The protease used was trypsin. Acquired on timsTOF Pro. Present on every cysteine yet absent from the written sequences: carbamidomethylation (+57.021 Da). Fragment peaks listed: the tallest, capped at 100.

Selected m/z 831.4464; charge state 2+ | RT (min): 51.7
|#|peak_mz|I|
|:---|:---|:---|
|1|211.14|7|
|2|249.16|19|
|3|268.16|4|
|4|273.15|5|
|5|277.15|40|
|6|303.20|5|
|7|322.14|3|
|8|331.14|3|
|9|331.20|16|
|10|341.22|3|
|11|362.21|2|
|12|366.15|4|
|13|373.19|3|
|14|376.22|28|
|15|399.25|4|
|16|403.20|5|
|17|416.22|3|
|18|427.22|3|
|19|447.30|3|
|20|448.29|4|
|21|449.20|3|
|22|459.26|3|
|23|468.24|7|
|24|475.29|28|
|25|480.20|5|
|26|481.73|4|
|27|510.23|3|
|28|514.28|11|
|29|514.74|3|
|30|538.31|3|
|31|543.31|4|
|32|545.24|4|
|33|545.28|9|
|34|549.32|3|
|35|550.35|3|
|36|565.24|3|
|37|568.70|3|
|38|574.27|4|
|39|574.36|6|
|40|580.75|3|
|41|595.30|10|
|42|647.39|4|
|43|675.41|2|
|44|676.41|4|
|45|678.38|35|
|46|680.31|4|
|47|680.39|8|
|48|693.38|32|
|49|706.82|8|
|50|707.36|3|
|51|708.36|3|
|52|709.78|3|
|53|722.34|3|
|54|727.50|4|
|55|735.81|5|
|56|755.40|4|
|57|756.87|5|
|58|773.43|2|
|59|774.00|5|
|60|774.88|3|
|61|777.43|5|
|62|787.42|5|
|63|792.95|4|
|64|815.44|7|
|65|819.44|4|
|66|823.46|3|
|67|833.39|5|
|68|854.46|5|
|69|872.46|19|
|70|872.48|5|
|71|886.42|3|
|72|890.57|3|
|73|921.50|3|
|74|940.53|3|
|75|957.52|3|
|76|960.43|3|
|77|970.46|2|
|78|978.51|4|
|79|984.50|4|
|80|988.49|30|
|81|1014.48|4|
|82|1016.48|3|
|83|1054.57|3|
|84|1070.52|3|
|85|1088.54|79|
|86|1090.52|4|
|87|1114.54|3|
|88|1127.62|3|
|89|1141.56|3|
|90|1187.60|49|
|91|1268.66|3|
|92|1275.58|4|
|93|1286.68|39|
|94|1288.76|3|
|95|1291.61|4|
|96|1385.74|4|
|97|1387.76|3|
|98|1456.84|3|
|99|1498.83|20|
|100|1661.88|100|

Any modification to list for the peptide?
No modifications to list.

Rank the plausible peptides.
YIVVVTDGHPLTGYK
Posterior probability: 99%

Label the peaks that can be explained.
ion	m/z
prec	1661.88
y10	1088.54
y11	1187.60
b2	277.15
y12	1286.68
y6	678.38
y13++	693.38
b4	475.29
b3	376.22
y14	1498.83
a2	249.16
y8	872.46
y7	815.44
y4	468.24
b5	574.36
y8-H2O	854.46
y13	1385.74
b9	984.50
TGY internal	322.14
y10-H2O	1070.52
y12-H2O	1268.66
a4	447.30
b6	675.41
y9-NH3	970.46

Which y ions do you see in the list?
y4, y6, y7, y8, y10, y11, y12, y13 and y14.